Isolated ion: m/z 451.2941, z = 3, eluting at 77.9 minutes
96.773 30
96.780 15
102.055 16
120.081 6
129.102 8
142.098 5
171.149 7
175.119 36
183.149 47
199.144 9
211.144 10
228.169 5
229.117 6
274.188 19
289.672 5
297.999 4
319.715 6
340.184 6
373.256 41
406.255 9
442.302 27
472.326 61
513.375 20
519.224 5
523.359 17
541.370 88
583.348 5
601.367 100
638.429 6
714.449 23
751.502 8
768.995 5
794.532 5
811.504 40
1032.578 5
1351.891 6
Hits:
1. KVTIVPLEVVVR - 99%
Molecular formula: C63H114N16O16 | Calculated mass: 1350.8599 Da | Error: +0.4 ppm | Matched intensity: 79% | Bond coverage: 9 of 11 | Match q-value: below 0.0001 | Protein's organism: Bacillus subtilis
Interpreted peaks: 102.06 is immonium E; 171.15 is int VV-CO; 175.12 is y1+; 199.14 is int VV; 211.14 is b2-NH3+; 228.17 is b2+; 229.12 is int EV; 274.19 is y2+; 319.72 is b6++; 340.18 is int PLE; 373.26 is y3+; 406.26 is y7++; 442.30 is b4+; 472.33 is y4+; 513.38 is a5+; 523.36 is b5-H2O+; 541.37 is b5+; 601.37 is y5+; 638.43 is b6+; 714.45 is y6+; 751.50 is b7+; 811.50 is y7+

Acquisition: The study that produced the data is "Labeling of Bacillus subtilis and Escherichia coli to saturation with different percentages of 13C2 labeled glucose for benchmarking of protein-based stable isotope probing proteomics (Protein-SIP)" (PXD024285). The study covers Escherichia coli and Bacillus subtilis subsp. subtilis 6051-HGW. The protein sample was treated with trypsin for digestion. Precursors were fragmented using HCD; instrument: Q Exactive Plus.